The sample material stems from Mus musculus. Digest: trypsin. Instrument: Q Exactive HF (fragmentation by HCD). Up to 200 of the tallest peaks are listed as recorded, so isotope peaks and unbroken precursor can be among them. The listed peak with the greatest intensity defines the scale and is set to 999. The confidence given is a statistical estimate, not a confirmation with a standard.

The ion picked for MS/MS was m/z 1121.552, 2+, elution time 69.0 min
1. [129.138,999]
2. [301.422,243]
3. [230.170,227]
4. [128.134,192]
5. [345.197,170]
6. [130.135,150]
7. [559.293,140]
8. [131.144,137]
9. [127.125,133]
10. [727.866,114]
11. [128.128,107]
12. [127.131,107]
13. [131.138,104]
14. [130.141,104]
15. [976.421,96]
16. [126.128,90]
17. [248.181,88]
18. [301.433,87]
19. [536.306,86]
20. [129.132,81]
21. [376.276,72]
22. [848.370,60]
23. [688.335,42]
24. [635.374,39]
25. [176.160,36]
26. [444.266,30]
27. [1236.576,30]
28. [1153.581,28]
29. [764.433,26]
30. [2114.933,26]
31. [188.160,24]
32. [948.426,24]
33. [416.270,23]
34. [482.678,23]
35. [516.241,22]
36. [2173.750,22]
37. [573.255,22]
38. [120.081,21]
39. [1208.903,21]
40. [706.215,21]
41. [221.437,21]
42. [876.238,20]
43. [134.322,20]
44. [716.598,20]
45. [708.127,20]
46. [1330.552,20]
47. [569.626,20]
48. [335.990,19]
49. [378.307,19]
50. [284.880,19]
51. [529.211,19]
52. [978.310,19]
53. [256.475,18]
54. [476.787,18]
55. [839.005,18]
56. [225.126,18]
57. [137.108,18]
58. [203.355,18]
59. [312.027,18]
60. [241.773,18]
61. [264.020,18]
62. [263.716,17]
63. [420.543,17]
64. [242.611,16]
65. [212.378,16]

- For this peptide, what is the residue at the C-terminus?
  That is lysine (K).

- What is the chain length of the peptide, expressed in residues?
  14 residues long.

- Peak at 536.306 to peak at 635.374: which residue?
  The match is valine (V): gap 99.068, residue mass 99.068.

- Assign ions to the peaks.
  y1 (376.276); y2 (536.306); y3 (635.374); y7 (1153.581); b1 (345.197); b2 (444.266); b3 (559.293); b4 (688.335); b5 (848.370); b6 (976.421); b8 (1236.576); a2 (416.270); a6 (948.426); immonium F (120.081); whole tag (230.170); tag reporter (126.128); tag reporter (127.125); tag reporter (127.131); tag reporter (128.128); tag reporter (128.134); tag reporter (129.132); tag reporter (129.138); tag reporter (130.135); tag reporter (130.141); tag reporter (131.138); tag reporter (131.144)

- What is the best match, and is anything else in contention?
  (tmt)-DVDEC(cam)QLFQDQVC(cam)K(tmt) (confidence 99%)